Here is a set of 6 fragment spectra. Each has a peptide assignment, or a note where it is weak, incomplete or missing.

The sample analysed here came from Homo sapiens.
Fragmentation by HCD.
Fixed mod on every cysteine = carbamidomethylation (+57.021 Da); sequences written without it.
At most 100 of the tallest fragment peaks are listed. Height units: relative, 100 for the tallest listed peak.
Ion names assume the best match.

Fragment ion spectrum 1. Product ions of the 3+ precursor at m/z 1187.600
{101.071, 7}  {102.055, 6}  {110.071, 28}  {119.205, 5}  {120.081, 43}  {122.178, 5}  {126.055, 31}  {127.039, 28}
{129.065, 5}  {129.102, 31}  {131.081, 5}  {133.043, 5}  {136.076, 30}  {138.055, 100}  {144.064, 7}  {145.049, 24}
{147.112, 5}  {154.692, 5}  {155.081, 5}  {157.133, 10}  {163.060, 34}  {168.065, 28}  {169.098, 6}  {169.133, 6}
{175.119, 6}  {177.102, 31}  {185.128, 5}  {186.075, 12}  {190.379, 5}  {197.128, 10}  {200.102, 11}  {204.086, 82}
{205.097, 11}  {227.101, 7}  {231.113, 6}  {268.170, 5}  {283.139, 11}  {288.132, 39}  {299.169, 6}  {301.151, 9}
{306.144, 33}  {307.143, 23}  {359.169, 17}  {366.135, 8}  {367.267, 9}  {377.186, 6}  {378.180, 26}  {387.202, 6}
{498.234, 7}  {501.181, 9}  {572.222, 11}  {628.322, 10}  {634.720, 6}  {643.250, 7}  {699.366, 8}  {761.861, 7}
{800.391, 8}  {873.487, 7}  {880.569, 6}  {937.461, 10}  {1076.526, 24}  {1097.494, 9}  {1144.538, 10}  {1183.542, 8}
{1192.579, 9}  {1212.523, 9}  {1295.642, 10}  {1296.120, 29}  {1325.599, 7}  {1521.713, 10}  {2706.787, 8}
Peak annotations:
* 101.071 = Imm-Q
* 110.071 = Imm-H
* 120.081 = Imm-F
* 129.102 = y(1)-H2O
* 133.043 = Imm-C(cam)
* 136.076 = Imm-Y
* 147.112 = y(1)
* 177.102 = a(2)
* 205.097 = b(2)
* 283.139 = internal PGQ
* 288.132 = b(3)-H2O
* 299.169 = internal AQV
* 301.151 = internal TAQ
* 306.144 = b(3)
* 307.143 = y(2)
* 359.169 = b(4)-H2O
* 377.186 = b(4)
* 378.180 = y(3)
* 628.322 = y(5)
* 699.366 = y(6)
* 937.461 = y(8)
* 1097.494 = y(9)
* 1212.523 = y(10)
* 1325.599 = y(11)
* 1521.713 = y(13)
Peptide call: GFTAQVIILN(+0.98)HPGQISAGYAPVLDCHTAHIACK (very weak); alternatively GFTAQVIILNHPGQISAGYAPVLDCHTAHIACK at M+1 (very weak); alternatively GFTAQ(+0.98)VIILNHPGQISAGYAPVLDCHTAHIACK (very weak); alternatively GFTAQVIILNHPGQ(+0.98)ISAGYAPVLDCHTAHIACK (very weak)

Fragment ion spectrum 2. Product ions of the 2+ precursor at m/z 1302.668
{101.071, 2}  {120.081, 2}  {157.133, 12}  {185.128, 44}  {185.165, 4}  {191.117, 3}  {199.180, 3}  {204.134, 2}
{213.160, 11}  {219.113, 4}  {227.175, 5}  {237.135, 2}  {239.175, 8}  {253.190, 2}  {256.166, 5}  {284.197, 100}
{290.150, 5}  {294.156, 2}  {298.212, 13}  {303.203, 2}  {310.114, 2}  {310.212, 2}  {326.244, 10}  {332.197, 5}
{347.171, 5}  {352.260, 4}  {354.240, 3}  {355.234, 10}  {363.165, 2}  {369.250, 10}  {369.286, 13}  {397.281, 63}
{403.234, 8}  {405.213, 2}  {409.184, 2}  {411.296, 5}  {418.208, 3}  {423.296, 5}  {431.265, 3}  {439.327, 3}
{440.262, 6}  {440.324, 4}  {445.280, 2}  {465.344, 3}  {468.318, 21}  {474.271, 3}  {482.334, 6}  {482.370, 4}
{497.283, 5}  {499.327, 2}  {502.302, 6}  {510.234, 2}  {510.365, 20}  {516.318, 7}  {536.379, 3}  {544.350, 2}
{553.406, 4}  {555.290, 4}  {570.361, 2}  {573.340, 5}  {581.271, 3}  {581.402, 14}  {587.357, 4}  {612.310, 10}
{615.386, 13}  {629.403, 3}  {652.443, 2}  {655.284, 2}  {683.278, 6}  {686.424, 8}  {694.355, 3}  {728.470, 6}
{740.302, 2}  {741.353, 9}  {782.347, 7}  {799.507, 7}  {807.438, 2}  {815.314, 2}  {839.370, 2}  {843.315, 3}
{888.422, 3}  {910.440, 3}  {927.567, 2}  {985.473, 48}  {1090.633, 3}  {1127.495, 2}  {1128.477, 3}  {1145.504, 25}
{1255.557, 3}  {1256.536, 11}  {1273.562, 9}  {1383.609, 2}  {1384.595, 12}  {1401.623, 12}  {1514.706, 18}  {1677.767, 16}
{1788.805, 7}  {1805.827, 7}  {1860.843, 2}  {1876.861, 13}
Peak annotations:
* 101.071 = Imm-Q
* 120.081 = Imm-F
* 157.133 = a(2)
* 185.128 = b(2)
* 185.165 = internal LV-CO
* 191.117 = internal AF-CO
* 199.180 = internal LI-CO
* 213.160 = internal LV
* 219.113 = internal AF
* 227.175 = internal LI
* 237.135 = internal HV
* 284.197 = b(3)
* 290.150 = internal AFA
* 298.212 = internal LIA
* 326.244 = internal LVL
* 332.197 = internal IAF
* 347.171 = internal FAQ
* 363.165 = internal AQY
* 369.286 = a(4)
* 397.281 = b(4)
* 403.234 = internal IAFA
* 405.213 = internal QYL
* 418.208 = internal AFAQ
* 439.327 = internal LVLI
* 445.280 = internal LIAF
* 482.370 = a(5)
* 510.234 = internal FAQY
* 510.365 = b(5)
* 553.406 = a(6)
* 581.402 = b(6)
* 728.470 = b(7)
* 799.507 = b(8)
* 927.567 = b(9)
* 1090.633 = b(10)
Peptide call: ALVLIAFAQYLQ(+0.98)QCPFEDHVKL (weak); alternatively ALVLIAFAQYLQQ(+0.98)CPFEDHVKL (very weak)

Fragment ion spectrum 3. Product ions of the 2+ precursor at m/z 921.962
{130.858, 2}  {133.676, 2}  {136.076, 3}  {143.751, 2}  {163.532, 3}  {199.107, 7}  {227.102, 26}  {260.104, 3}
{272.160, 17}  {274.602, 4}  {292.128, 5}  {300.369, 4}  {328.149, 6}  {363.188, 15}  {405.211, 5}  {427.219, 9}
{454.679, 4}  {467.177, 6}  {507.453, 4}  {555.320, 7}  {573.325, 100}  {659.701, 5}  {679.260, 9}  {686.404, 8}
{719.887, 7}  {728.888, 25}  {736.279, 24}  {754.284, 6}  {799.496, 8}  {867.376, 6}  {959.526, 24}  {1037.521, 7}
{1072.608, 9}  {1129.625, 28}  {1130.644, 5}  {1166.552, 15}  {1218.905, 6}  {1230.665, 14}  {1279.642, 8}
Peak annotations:
* 199.107 = internal PE-CO
* 227.102 = internal PE
* 272.160 = internal TGL
* 328.149 = internal PET
* 363.188 = y(3)
* 427.219 = internal PLTD
* 555.320 = y(5)-H2O
* 573.325 = y(5)
* 686.404 = y(6)
* 719.887 = y(13)-H2O++
* 728.888 = y(13)++
* 799.496 = y(7)
* 959.526 = y(8)
* 1072.608 = y(9)
* 1129.625 = y(10)
* 1230.665 = y(11)
Peptide call: (+43.01)-VEDPETGLCLLPLTDK (very strong)
Formula: C79H131N19O29S | Matched intensity: 69% | Bonds covered: 9 of 15

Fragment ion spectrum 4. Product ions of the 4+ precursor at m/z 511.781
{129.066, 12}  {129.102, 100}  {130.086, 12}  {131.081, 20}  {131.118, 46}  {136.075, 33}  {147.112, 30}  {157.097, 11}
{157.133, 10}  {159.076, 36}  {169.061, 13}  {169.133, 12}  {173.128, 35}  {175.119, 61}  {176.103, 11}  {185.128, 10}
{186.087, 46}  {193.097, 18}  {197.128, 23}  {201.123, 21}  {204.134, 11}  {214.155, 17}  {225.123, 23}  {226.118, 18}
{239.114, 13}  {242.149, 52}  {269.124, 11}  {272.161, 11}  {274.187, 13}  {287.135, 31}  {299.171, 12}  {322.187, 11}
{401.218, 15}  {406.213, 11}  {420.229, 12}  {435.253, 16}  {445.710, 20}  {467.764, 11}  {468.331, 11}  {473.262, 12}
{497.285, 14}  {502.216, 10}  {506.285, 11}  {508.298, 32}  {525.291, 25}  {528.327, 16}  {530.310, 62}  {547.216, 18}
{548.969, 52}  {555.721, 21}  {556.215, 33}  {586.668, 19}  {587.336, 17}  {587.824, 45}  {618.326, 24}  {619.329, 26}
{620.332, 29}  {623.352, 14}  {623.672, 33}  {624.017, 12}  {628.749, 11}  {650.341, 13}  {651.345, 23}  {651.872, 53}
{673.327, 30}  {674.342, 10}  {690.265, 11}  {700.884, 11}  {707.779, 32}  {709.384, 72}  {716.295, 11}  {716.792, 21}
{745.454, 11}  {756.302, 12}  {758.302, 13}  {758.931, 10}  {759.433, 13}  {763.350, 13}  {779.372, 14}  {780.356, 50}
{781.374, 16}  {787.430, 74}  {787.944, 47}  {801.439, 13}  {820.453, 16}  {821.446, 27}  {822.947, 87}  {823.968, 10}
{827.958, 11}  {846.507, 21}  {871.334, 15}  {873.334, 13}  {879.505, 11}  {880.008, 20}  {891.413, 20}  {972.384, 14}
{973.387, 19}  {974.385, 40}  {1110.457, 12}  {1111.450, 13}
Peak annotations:
* 131.081 = a(2)
* 159.076 = b(2)
* 175.119 = y(1)
* 242.149 = internal IAG
* 269.124 = b(3)-H2O
* 274.187 = y(2)
* 287.135 = b(3)
* 299.171 = internal GQI
* 473.262 = y(12)+++
* 506.285 = y(13)+++
* 508.298 = y(4)
* 525.291 = y(14)+++
* 530.310 = y(9)++
* 548.969 = y(15)+++
* 586.668 = y(16)+++
* 587.824 = y(10)++
* 619.329 = y(5)-NH3
* 651.872 = y(11)++
* 700.884 = y(12)-NH3++
* 709.384 = y(12)++
* 758.931 = y(13)++
* 759.433 = y(13)++ 13C
* 787.430 = y(14)++
* 822.947 = y(15)++
* 846.507 = y(7)
* 879.505 = y(16)++
* 880.008 = y(16)++ 13C
Peptide call: TGQIAGVDKDGRPLQPHVR (very strong)
Formula: C87H146N30O27 | Matched intensity: 38% | Bonds covered: 13 of 18

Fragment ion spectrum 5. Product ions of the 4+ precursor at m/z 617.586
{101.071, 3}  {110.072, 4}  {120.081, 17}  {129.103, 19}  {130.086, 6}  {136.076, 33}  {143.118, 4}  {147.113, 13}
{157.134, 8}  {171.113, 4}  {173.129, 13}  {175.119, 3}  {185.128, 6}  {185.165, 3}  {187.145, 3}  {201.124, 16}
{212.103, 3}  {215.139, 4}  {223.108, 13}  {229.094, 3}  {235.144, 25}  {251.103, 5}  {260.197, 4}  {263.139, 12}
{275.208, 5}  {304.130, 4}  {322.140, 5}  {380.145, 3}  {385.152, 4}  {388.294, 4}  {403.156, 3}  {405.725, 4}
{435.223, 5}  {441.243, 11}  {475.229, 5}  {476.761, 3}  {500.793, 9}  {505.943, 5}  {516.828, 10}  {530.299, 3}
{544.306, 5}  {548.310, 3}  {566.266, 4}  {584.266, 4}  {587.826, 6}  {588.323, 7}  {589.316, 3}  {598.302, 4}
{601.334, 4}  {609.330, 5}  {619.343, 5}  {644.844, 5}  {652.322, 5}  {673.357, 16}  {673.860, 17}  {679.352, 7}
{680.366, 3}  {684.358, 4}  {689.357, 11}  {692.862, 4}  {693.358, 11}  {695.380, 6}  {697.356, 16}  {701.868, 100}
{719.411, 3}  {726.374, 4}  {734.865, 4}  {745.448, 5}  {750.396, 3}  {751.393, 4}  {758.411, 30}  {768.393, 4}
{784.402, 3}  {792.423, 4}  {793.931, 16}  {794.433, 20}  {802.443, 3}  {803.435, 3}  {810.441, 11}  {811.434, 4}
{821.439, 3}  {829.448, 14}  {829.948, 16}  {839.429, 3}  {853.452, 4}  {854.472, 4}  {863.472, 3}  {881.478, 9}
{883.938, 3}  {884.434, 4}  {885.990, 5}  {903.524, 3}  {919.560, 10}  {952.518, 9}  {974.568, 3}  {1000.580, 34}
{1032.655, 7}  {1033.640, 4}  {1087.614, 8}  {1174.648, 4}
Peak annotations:
* 136.076 = Imm-Y
* 143.118 = internal VA-CO
* 157.134 = internal LA-CO
* 171.113 = internal VA
* 185.128 = internal LA
* 235.144 = a(2)
* 260.197 = y(2)
* 263.139 = b(2)
* 388.294 = y(3)
* 505.943 = y(15)+++
* 566.266 = b(5)-H2O
* 584.266 = b(5)
* 644.844 = y(12)++
* 673.357 = y(13)++
* 673.860 = y(13)++ 13C
* 679.352 = b(6)-H2O
* 692.862 = y(14)-H2O++
* 693.358 = y(14)-NH3++
* 697.356 = b(6)
* 701.868 = y(14)++
* 758.411 = y(15)++
* 792.423 = b(7)-H2O
* 793.931 = y(16)++
* 794.433 = y(16)++ 13C
* 810.441 = b(7)
* 829.448 = y(17)++
* 829.948 = y(17)++ 13C
* 863.472 = b(8)-H2O
* 881.478 = b(8)
* 885.990 = y(18)++
* 952.518 = b(9)
Peptide call: YVASYLLAALGGN(+0.98)SSPSAKDIKKI (strong)
Formula: C112H183N27O35 | Matched intensity: 51% | Bonds covered: 11 of 23

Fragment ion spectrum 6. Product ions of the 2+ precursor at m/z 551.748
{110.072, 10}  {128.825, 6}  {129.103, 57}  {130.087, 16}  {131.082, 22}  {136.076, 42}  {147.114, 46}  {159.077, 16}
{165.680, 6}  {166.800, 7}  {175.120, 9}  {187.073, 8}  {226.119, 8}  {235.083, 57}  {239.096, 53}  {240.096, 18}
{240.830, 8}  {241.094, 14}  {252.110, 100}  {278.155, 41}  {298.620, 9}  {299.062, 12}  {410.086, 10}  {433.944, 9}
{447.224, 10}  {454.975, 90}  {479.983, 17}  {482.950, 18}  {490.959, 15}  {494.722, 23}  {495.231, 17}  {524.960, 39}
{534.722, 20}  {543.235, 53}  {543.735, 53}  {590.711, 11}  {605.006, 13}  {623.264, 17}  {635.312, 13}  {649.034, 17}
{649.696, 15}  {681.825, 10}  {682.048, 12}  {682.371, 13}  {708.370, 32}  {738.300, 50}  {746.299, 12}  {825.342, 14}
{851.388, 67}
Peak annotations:
* 110.072 = Imm-H
* 129.103 = y(1)-H2O
* 130.087 = y(1)-NH3
* 147.114 = y(1)
* 235.083 = b(2)-NH3
* 252.110 = b(2)
* 278.155 = y(2)
* 494.722 = y(8)++
* 543.235 = precursor-NH3++
* 543.735 = precursor-NH3++ 13C
* 738.300 = y(6)
* 825.342 = b(7)
* 851.388 = y(7)
Peptide call: NHIDESEMK (very strong)
Formula: C44H71N13O18S | Matched intensity: 48% | Bonds covered: 5 of 8